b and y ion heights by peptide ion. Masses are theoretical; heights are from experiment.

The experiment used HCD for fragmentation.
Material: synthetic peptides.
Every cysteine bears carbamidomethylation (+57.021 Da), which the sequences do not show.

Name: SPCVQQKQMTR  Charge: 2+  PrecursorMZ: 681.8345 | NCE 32
{175.119, 19} (y1),
{185.092, 18} (b2),
{276.167, 8} (y2),
{345.123, 35} (b3),
{407.207, 22} (y3),
{444.191, 16} (b4),
{509.777, 11} (y8++),
{535.266, 33} (y4),
{572.250, 6} (b5),
{589.792, 44} (y9++),
{638.318, 68} (y10++),
{663.361, 33} (y5),
{700.308, 7} (b6),
{791.419, 40} (y6),
{828.403, 6} (b7),
{919.478, 100} (y7),
{1018.546, 50} (y8),
{1178.577, 43} (y9)

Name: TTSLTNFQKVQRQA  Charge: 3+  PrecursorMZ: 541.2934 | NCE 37
{203.103, 42} (b2),
{365.222, 5} (y6++),
{374.215, 32} (y3),
{429.251, 5} (y7++),
{502.273, 79} (y4),
{502.785, 26} (y8++),
{559.807, 26} (y9++),
{601.342, 100} (y5),
{610.331, 58} (y10++),
{666.873, 26} (y11++),
{710.389, 47} (y12++),
{729.437, 79} (y6),
{760.913, 5} (y13++),
{857.495, 58} (y7),
{1004.564, 32} (y8),
{1118.607, 26} (y9),
{1219.654, 21} (y10)

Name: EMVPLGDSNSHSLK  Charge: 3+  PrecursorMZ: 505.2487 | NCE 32
{147.113, 9} (y1),
{260.197, 4} (y2),
{261.090, 37} (b2),
{347.229, 9} (y3),
{360.159, 3} (b3),
{386.701, 5} (y7++),
{444.215, 3} (y8++),
{472.725, 24} (y9++),
{484.288, 5} (y4),
{529.267, 26} (y10++),
{571.320, 7} (y5),
{577.794, 100} (y11++),
{584.259, 1} (b11++),
{627.317, 9} (b6),
{685.363, 5} (y6),
{772.395, 15} (y7),
{887.422, 7} (y8),
{944.443, 75} (y9),
{1057.527, 28} (y10),
{1154.580, 2} (y11)

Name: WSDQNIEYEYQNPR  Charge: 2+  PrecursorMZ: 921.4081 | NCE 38
{175.119, 40} (y1),
{272.172, 86} (y2),
{274.119, 77} (b2),
{386.215, 21} (y3),
{389.146, 30} (b3),
{514.273, 41} (y4),
{677.337, 69} (y5),
{806.379, 38} (y6),
{969.442, 85} (y7),
{1098.485, 100} (y8),
{1211.569, 41} (y9),
{1325.612, 26} (y10),
{1568.698, 16} (y12)

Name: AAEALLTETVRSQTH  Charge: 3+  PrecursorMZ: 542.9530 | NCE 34
{143.081, 59} (b2),
{156.077, 100} (y1),
{257.124, 17} (y2),
{272.124, 46} (b3),
{343.161, 17} (b4),
{414.720, 8} (y7++),
{456.245, 3} (b5),
{472.215, 5} (y4),
{479.241, 12} (y8++),
{529.765, 79} (y9++),
{586.307, 61} (y10++),
{628.316, 10} (y5),
{642.849, 30} (y11++),
{678.367, 25} (y12++),
{727.385, 11} (y6),
{742.889, 8} (y13++),
{778.407, 2} (y14++),
{828.432, 25} (y7),
{957.475, 25} (y8),
{1058.522, 44} (y9),
{1171.607, 14} (y10)

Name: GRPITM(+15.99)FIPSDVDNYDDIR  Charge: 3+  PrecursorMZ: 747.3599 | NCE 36
{175.119, 18} (y1),
{214.130, 6} (b2),
{288.203, 100} (y2),
{336.679, 10} (b6++),
{403.230, 17} (y3),
{410.213, 12} (b7++),
{424.267, 6} (b4),
{466.755, 4} (b8++),
{518.257, 6} (y4),
{525.314, 8} (b5),
{654.789, 4} (y11++),
{672.350, 54} (b6),
{681.320, 8} (y5),
{795.363, 35} (y6),
{819.418, 53} (b7),
{910.390, 23} (y7),
{932.502, 17} (b8),
{1009.458, 23} (y8),
{1124.485, 13} (y9),
{1211.517, 16} (y10),
{1231.614, 2} (b11),
{1308.570, 75} (y11)